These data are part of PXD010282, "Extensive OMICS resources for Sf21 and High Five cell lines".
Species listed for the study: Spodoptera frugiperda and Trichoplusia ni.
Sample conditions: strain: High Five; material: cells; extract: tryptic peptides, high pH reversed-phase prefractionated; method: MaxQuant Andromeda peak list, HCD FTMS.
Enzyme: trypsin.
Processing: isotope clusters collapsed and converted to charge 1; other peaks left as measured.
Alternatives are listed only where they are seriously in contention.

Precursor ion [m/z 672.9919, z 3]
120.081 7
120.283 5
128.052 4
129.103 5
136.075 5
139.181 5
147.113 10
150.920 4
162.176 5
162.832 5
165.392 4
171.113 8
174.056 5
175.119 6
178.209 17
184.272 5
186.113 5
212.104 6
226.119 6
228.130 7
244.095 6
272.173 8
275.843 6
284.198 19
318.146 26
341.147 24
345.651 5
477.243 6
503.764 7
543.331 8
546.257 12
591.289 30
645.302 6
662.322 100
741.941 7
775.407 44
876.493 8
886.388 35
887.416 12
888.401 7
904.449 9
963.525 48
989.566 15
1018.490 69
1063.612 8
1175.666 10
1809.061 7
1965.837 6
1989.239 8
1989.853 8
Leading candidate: VW[Dioxidation]LDPNEINEIANTNSR (0.90)
Modifications: dioxidation on W2
Chemical formula: C85H133N25O32
Theoretical neutral mass: 2015.9548 Da
Error: -0.5 ppm
Matched intensity: 57%
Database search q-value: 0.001
Measured neutral mass: 2015.954 Da
Stretches of unproven order: V1-W2, L3-D4, P5-E7, T14-S16
Assigned peaks: 175.119 y1; 212.104 internal PN; 244.095 internal NE; 318.146 b2; 341.147 internal PNE; 477.243 y4; 546.257 b4; 591.289 y5; 645.302 y6-NH3; 662.322 y6; 775.407 y7; 886.388 b7; 887.416 y8-NH3; 904.449 y8; 1018.490 y9